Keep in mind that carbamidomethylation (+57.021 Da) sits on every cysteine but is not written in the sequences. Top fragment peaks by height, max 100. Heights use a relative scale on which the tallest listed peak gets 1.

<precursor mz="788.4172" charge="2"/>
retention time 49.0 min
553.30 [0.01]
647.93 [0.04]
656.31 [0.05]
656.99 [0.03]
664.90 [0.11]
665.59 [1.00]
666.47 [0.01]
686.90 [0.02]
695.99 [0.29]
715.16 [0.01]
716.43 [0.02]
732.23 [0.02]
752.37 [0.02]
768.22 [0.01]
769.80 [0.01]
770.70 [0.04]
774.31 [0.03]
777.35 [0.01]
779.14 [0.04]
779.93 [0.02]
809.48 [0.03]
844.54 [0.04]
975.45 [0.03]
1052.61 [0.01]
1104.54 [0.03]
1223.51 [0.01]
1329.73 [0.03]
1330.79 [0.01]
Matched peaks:
* 553.30 = y5
* 844.54 = y8
* 975.45 = y9
* 1104.54 = y10
* 1329.73 = y12
* 665.59 = y12^2+
* 1223.51 = b11
* 656.31 = y12-H2O^2+
* 1330.79 = y12 isotope
Peptide candidates: {"FVPQEMGPHTVTVK[+6.0201]": "near certain, 99%"}
Chemical formula: C65[13C]6H112N18O20S
Monoisotopic mass: 1574.8222 Da
Precursor mass error: -1.5 ppm
Matched intensity: 61%
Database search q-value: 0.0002
From protein: Filamin-C (Flnc, Q8VHX6)
Order not shown by the fragments: F1-V2, P3-Q4, G7-H9, T10-V11, T12-K14

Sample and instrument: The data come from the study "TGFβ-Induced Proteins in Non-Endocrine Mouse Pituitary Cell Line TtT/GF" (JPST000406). Organism of origin: Mus musculus. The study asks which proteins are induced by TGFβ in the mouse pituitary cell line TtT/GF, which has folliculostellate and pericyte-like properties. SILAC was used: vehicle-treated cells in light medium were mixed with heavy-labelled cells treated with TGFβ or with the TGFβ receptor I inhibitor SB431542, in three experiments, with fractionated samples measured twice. Recorded for this sample: strain: TtT/GF; material: cultured cells; silac mix: vehicle (light) and TGFβ (heavy); fraction: fraction 14. Peptides were generated by digestion with trypsin. Instrument for these spectra: LTQ Orbitrap. MS2 resolution: low (0.5 m/z tolerance).